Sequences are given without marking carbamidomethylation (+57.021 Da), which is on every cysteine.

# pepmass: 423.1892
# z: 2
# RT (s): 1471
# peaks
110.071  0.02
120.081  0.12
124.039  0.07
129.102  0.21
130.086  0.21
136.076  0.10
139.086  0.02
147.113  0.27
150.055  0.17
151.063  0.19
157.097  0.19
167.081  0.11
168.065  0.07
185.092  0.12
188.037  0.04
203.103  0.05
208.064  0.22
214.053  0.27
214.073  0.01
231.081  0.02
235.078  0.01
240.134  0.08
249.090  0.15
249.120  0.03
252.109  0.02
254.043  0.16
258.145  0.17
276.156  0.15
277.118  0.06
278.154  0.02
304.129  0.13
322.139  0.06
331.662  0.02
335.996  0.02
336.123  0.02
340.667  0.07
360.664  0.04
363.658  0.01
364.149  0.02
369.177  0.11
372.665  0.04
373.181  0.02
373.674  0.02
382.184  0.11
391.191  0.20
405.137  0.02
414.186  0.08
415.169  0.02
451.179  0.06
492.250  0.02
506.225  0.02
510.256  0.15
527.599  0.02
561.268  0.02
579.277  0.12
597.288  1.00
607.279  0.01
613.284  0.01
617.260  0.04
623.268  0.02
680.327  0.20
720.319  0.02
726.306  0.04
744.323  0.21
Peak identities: 147.113 is y1 +K, 276.156 is y2 +E, 510.256 is y4 +SF, 597.288 is y5 +S, 744.323 is y6 +M(+15.99), 372.665 is y6 2+, 249.090 is b2 +TM(+15.99), 336.123 is b3 +S, 129.102 is y1-H2O, 130.086 is y1-NH3, 258.145 is y2-H2O, 492.250 is y4-H2O, 579.277 is y5-H2O, 680.327 is y6-CH4SO, 726.306 is y6-H2O, 340.667 is y6-CH4SO 2+, 363.658 is y6-H2O 2+, 364.149 is y6-NH3 2+, 185.092 is b2-CH4SO, 231.081 is b2-H2O, 506.225 is b5-CH4SO, 391.191 is parent-CH4SO 2+, 414.186 is parent-H2O 2+, 277.118 is int(FE), 304.129 is int(SSF-H2O), 322.139 is int(SSF), 451.179 is int(SSFE), 120.081 is imm. F
Assignment: TM(+15.99)SSFEK
Estimated probability: 0.99
PTMs: oxidation on M2; Chemical formula: C35H56N8O14S; Monoisotopic mass: 844.3637 Da; Matched intensity: 62%; Bonds covered: 5 of 6; Source protein: Protein Wnt-16 (WNT16, Q9UBV4); Position in protein: 238-244; Species: Homo sapiens; Order taken from the database: S4-F5

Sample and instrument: The sample was taken from Homo sapiens. Protein digestion was performed with trypsin. The fragmentation method was HCD.